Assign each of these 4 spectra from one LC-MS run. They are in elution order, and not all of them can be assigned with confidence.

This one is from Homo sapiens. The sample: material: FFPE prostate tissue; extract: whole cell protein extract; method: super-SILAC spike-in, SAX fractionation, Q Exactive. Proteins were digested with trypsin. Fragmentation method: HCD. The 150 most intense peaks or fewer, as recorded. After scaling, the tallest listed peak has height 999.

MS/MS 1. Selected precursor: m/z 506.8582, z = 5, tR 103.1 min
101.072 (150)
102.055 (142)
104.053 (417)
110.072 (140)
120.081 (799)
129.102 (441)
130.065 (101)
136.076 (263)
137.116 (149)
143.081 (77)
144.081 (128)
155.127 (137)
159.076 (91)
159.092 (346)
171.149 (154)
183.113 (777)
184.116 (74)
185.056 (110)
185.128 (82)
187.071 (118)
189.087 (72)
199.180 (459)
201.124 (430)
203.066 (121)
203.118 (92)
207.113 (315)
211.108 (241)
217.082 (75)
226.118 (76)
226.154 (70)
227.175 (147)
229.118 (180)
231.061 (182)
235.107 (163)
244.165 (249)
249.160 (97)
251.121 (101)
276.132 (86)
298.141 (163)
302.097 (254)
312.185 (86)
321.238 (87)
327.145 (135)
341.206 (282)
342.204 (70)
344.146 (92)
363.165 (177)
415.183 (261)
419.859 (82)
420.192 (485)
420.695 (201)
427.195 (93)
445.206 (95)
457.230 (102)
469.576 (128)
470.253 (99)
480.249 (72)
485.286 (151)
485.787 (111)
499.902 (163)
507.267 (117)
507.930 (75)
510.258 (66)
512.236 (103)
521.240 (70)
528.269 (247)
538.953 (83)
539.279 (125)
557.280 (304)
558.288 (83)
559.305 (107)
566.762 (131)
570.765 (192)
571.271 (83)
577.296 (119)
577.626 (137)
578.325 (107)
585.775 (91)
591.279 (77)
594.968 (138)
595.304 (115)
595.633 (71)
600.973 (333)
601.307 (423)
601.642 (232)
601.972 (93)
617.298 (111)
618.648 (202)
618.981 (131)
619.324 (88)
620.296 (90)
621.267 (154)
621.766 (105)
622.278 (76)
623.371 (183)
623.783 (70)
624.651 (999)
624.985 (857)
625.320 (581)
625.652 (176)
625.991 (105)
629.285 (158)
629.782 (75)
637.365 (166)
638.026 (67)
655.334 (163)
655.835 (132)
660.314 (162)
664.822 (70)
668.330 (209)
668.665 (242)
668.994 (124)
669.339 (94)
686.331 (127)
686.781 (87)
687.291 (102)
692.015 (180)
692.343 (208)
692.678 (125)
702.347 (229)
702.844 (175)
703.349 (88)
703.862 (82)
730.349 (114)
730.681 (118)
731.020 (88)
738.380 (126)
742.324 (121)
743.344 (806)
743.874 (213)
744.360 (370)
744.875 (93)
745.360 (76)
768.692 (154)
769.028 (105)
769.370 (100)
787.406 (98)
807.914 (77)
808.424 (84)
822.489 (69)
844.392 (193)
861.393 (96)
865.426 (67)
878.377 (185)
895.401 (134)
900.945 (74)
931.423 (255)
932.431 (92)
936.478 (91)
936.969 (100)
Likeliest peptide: LLDDAMAADKSDEWFAKHNKPK
Conf.: 0.99
Calculated monoisotopic mass: 2529.2322 Da | Precursor mass error: +8.8 ppm | Share of listed intensity explained: 44% | Order taken from the database: S11-D12, A16-K17, H18-K20, P21-K22
Fragment matches:
mz,ion
102.055,immonium E
104.053,immonium M
110.072,immonium H
120.081,immonium F
129.102,y1-H2O+
159.092,immonium W
199.180,a2+
226.154,y2-H2O+
227.175,b2+
244.165,y2+
302.097,int. DDA
312.185,y5++
342.204,b3+
344.146,int. LDD
415.183,int. LDDA
457.230,b4+
485.286,y8++
485.787,y8++ iso1
510.258,b5-H2O+
528.269,b5+
538.953,y13+++
577.296,y14+++
577.626,y14+++ iso1
578.325,y9++
600.973,y15+++
601.307,y15+++ iso1
601.642,y15+++ iso2
601.972,y15+++ iso3
623.371,y5+
623.783,b12++
624.651,y16+++
624.985,y16+++ iso1
625.320,y16+++ iso2
625.652,y16+++ iso3
668.330,y17+++
668.665,y17+++ iso1
668.994,y17+++ iso2
692.015,y18+++
692.343,y18+++ iso1
692.678,y18+++ iso2
702.347,a7+
703.349,a7+ iso1
730.349,b7+
743.874,y12++
768.692,y20+++
769.028,y20+++ iso1
807.914,y13++
822.489,y7+
865.426,y14++
900.945,y15++
936.478,y16++

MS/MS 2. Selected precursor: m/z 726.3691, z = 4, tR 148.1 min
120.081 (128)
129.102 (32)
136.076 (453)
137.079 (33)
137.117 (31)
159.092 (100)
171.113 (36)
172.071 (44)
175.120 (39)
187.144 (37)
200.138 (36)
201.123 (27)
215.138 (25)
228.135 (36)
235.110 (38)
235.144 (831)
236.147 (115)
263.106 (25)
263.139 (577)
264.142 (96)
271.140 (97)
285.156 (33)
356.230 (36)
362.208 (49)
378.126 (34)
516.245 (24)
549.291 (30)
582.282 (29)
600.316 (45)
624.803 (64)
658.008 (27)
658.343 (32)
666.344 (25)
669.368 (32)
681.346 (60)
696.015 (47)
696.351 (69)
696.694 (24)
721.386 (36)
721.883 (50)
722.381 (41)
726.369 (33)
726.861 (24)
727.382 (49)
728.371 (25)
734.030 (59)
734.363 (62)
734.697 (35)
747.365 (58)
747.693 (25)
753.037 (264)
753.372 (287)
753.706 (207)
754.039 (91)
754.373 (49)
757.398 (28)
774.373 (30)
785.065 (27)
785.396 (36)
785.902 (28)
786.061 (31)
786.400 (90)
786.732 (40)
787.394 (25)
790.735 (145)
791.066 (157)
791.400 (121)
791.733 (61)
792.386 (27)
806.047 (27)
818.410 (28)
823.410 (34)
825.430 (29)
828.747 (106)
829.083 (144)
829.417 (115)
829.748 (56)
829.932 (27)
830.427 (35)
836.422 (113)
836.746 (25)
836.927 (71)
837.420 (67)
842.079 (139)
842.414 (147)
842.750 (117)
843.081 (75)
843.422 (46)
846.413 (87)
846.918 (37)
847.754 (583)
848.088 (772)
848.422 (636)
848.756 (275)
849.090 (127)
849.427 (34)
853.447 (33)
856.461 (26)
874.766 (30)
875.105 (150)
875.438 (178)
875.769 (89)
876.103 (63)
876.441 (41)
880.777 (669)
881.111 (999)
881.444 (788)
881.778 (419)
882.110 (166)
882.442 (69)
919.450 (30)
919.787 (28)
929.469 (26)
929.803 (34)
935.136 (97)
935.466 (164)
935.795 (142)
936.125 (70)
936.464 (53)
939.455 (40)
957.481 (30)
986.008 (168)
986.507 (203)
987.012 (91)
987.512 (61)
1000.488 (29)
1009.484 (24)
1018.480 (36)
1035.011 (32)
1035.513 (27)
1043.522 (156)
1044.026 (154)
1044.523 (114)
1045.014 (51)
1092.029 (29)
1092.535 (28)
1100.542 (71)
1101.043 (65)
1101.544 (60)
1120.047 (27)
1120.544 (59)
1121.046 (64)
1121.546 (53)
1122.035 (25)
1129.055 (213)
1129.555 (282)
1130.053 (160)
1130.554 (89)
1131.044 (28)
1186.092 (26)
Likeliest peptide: VYVGNLGNN[+0.9840]GNKTELERAFGYYGPLR
Conf.: 0.65
Alternatives: VYVGNLGN[+0.9840]NGNKTELERAFGYYGPLR [0.30]
Fragment matches, assuming the first:
mz,ion
120.081,immonium F
136.076,immonium Y
137.079,immonium Y iso1
171.113,int. LG
172.071,int. GN
175.120,y1+
200.138,int. NL-CO
228.135,int. NL
235.144,a2+
236.147,a2+ iso1
263.139,b2+
264.142,b2+ iso1
271.140,int. VGN
285.156,int. GNL
362.208,b3+
516.245,b5-NH3+
600.316,y10++
696.015,y18+++
696.351,y18+++ iso1
721.386,y12++
721.883,y12++ iso1
722.381,y12++ iso2
726.369,precursor++++
734.030,y19+++
734.363,y19+++ iso1
734.697,y19+++ iso2
753.037,y20+++
753.372,y20+++ iso1
753.706,y20+++ iso2
754.039,y20+++ iso3
790.735,y21+++
791.066,y21+++ iso1
791.400,y21+++ iso2
791.733,y21+++ iso3
825.430,y7+
828.747,y22+++
829.083,y22+++ iso1
829.417,y22+++ iso2
829.748,y22+++ iso3
836.422,y14++
836.927,y14++ iso1
847.754,y23+++
848.088,y23+++ iso1
848.422,y23+++ iso2
848.756,y23+++ iso3
880.777,y24+++
881.111,y24+++ iso1
881.444,y24+++ iso2
881.778,y24+++ iso3
935.136,y25+++
935.466,y25+++ iso1
935.795,y25+++ iso2
936.125,y25+++ iso3
986.008,y17++
986.507,y17++ iso1
987.012,y17++ iso2
987.512,y17++ iso3
1035.011,y18-NH3++
1035.513,y18-NH3++ iso1
1043.522,y9+
1044.523,y9+ iso1
1092.029,y19-NH3++
1092.535,y19-NH3++ iso1
1100.542,y19++
1101.043,y19++ iso1
1101.544,y19++ iso2
1120.047,y20-H2O++
1120.544,y20-NH3++
1121.046,y20-NH3++ iso1
1121.546,y20-NH3++ iso2
1129.055,y20++
1129.555,y20++ iso1
1130.053,y20++ iso2
1130.554,y20++ iso3

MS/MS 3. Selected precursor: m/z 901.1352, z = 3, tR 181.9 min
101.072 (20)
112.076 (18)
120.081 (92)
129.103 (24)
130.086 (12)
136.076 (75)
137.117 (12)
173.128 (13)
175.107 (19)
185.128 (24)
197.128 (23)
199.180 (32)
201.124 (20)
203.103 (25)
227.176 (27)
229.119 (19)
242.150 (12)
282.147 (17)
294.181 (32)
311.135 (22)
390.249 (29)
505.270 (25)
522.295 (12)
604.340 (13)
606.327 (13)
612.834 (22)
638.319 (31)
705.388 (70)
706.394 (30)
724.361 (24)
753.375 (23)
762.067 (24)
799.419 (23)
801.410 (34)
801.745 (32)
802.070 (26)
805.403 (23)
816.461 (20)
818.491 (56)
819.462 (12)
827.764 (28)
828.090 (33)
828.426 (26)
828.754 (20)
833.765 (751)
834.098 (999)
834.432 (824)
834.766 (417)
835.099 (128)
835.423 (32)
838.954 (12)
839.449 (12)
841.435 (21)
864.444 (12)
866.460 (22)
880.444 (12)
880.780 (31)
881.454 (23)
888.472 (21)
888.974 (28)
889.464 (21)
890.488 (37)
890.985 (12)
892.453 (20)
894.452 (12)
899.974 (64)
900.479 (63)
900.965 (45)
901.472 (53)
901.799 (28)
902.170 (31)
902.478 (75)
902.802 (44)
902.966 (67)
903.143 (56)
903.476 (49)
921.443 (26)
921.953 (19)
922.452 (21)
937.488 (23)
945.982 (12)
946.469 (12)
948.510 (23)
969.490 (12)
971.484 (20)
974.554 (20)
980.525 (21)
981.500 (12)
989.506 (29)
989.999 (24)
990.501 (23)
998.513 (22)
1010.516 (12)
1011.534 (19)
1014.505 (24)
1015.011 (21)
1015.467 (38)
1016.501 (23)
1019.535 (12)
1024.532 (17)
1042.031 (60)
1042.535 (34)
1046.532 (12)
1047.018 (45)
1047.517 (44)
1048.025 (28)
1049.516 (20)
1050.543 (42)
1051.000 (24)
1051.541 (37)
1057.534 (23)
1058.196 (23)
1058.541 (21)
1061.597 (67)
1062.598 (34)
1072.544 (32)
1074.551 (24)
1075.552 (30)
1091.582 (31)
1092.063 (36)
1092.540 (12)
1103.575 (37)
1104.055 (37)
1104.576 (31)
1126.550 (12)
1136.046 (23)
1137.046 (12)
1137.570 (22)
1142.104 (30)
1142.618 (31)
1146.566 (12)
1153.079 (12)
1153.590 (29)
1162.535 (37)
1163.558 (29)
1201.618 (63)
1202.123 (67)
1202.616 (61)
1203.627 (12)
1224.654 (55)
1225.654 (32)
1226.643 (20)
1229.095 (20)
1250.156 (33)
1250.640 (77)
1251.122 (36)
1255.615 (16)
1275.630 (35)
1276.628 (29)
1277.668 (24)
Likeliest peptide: TTPPVLDSDGSFFLYSRLTVDKSR
Conf.: 0.99
Calculated monoisotopic mass: 2700.3759 Da | Precursor mass error: +2.9 ppm | Share of listed intensity explained: 60% | Order taken from the database: G10-S11, F12-L14, R17-L18, K22-R24
Fragment matches:
mz,ion
120.081,immonium F
136.076,immonium Y
175.107,a2+
203.103,b2+
282.147,b3-H2O+
294.181,int. PPV
390.249,y3+
505.270,y4+
522.295,y9-H2O++
604.340,y5+
612.834,y10++
705.388,y6+
706.394,y6+ iso1
801.410,y21+++
801.745,y21+++ iso1
816.461,y13++
833.765,y22+++
834.098,y22+++ iso1
834.432,y22+++ iso2
834.766,y22+++ iso3
888.472,y15++
888.974,y15++ iso1
937.488,y16-NH3++
945.982,y16++
974.554,y8+
989.506,y17++
989.999,y17++ iso1
990.501,y17++ iso2
1047.018,y18++
1047.517,y18++ iso1
1048.025,y18++ iso2
1049.516,b19++
1061.597,y9+
1062.598,y9+ iso1
1103.575,y19++
1153.079,y20++
1153.590,y20++ iso1
1201.618,y21++
1202.123,y21++ iso1
1202.616,y21++ iso2
1224.654,y10+
1225.654,y10+ iso1
1250.156,y22++
1255.615,b23-NH3++

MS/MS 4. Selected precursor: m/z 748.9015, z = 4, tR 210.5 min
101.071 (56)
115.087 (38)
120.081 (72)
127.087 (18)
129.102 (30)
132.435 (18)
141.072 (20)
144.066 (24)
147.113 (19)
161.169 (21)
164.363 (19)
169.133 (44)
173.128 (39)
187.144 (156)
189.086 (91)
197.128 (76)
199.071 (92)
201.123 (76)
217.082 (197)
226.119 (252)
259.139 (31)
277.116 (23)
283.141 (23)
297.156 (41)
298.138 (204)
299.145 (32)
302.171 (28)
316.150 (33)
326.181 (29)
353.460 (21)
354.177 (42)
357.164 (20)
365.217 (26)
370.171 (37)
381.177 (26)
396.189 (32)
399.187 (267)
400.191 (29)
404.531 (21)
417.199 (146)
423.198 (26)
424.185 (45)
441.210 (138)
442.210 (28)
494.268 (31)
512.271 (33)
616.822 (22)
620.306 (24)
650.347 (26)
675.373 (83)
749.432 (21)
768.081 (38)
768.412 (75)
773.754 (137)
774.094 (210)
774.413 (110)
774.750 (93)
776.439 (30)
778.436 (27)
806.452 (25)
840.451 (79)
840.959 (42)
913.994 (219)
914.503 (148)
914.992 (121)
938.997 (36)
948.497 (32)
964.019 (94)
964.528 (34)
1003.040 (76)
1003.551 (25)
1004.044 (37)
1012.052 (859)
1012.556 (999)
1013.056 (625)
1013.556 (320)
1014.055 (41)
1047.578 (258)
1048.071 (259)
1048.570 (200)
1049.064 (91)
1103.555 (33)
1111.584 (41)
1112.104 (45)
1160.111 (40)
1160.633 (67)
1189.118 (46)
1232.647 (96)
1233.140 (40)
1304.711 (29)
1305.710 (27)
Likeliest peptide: DTVTISGPQAPVFEFVEQLRKEGVFAK
Conf.: 0.99
Calculated monoisotopic mass: 2991.5706 Da | Precursor mass error: +2.1 ppm | Share of listed intensity explained: 77% | Order taken from the database: D1-T2, I5-G7, P11-V12, E14-V16, E17-R20, E22-V24, F25-A26
Fragment matches:
mz,ion
101.071,immonium Q
120.081,immonium F
129.102,y1-H2O+
147.113,y1+
169.133,int. PV-CO
189.086,a2+
197.128,int. PV
199.071,b2-H2O+
201.123,y2-NH3+
217.082,b2+
226.119,int. PQ
277.116,int. FE
283.141,int. GPQ
297.156,int. PQA
298.138,b3-H2O+
299.145,b3-H2O+ iso1
302.171,int. TVT
316.150,b3+
354.177,int. GPQA
365.217,y3+
370.171,int. SGPQ
399.187,b4-H2O+
400.191,b4-H2O+ iso1
417.199,b4+
424.185,int. FEF
512.271,b5-H2O+
620.306,int. PVFEF
650.347,y6+
773.754,y20+++
774.094,y20+++ iso1
778.436,y7+
840.451,y14++
840.959,y14++ iso1
913.994,y15++
914.503,y15++ iso1
1003.040,y17-H2O++
1012.052,y17++
1012.556,y17++ iso1
1013.056,y17++ iso2
1013.556,y17++ iso3
1047.578,y18++
1048.071,y18++ iso1
1048.570,y18++ iso2
1049.064,y18++ iso3
1111.584,y19++
1160.111,y20++
1304.711,y11+
1305.710,y11+ iso1